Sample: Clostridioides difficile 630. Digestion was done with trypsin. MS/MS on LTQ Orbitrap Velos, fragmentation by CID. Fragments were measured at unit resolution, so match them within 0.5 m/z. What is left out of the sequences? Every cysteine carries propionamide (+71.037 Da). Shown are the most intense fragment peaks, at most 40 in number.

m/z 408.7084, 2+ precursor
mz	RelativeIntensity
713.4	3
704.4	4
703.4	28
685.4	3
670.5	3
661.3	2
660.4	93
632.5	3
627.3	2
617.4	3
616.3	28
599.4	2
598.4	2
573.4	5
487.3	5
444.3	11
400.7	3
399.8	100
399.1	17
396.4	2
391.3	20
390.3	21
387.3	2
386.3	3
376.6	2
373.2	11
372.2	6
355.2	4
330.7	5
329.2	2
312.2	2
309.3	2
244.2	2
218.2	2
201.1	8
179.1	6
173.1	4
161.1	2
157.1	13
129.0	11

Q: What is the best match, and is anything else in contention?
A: GVSEPEAK - 99%

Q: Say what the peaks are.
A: a2 or y1-H2O 129.0, b2 157.1, y2-NH3 201.1, y2 218.2, b3 244.2, y6^2 330.7, b4-H2O 355.2, b4 373.2, precursor-H2O^2 399.8, y4 444.3, y5 573.4, b6 599.4, y6 660.4, y6 isotope 661.3, b7 670.5

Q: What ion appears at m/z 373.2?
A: m/z 373.2 is due to b4, that is, the first 4 residues (GVSE), charge 1+.